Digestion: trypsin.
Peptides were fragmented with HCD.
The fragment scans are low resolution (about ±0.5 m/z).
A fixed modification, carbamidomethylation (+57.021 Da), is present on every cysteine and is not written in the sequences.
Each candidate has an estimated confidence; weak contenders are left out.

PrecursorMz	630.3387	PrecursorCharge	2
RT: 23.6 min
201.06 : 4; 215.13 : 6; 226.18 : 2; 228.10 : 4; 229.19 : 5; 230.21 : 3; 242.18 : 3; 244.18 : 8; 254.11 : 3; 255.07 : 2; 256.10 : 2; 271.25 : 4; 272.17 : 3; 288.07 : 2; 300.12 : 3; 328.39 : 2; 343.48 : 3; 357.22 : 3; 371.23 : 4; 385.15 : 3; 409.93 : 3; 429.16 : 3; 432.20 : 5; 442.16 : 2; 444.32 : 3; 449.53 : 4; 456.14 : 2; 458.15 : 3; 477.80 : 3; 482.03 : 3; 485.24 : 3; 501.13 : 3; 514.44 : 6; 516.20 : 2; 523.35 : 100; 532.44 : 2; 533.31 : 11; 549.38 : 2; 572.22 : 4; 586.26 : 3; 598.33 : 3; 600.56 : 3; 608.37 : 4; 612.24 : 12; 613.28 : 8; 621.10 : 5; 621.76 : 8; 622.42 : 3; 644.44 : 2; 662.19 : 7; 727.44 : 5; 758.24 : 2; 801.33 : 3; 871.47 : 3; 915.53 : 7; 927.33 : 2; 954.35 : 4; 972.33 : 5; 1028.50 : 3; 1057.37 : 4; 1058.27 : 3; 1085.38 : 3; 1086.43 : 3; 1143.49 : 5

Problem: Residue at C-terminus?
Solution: Arginine, R.

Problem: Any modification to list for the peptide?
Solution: No.

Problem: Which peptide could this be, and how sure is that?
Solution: VDLNRETGSIR (prob. 0.99)

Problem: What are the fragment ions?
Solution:
y9++: 523.35
y5: 533.31
y8-NH3: 915.53
b2: 215.13
y4: 432.20
b9: 972.33
b6: 727.44
b9-H2O: 954.35
y2-NH3: 271.25
y9-NH3: 1028.50
a3: 300.12
b5: 598.33
y3-H2O: 357.22
y5-NH3: 516.20
y2: 288.07
b4: 442.16

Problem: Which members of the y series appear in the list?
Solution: y2, y4, y5 and y9.

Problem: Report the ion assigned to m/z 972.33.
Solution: The annotation at m/z 972.33 is b9, which stands for the first 9 residues (VDLNRETGS), charge 1+.

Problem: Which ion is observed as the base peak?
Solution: mz=523.35; ion=y9++; description=the last 9 residues (LNRETGSIR), charge 2+